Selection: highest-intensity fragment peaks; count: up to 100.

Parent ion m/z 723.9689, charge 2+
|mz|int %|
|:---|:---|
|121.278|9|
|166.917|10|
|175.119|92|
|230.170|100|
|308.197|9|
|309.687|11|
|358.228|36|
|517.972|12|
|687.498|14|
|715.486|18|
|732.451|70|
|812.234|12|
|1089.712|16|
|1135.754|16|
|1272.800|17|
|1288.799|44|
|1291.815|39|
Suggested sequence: (+229.16)-QK(+229.16)PPIIHR [secure]
Modified residues: a TMT 6/10/11-plex tag on the N-terminus and a TMT 6/10/11-plex tag on K2; Chemical formula: C61[13C]8H117N17[15N]2O14; Calculated mass: 1445.9236 Da; Precursor error: -0.3 ppm; Backbone bonds with an ion: 4 of 7; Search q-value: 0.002; Protein: Cyclin-G-associated kinase (GAK, O14976); Measured neutral mass: 1445.923 Da; Order taken from the database: P3-I6
Matched peaks:
- y1 +R, 175.12
- y6, 732.45
- y7 +K(+229.16), 1089.71
- b1 +(+229.16)-Q, 358.23
- b2 +K(+229.16), 715.49
- b6, 1135.75
- y5-NH3 2+, 309.69
- a2, 687.50
- internal PPI, 308.20
- tag ion, 230.17

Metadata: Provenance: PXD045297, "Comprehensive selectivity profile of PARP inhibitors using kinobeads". Source organism: Homo sapiens. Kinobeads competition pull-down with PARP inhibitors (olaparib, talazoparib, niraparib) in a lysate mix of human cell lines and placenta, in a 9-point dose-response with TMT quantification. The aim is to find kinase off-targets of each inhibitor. Sample conditions: material: lysate mix of HEK293, K-562, HepG2 cells and placenta; method: kinobeads pull-down, TMT labelled. Digestion enzyme: trypsin.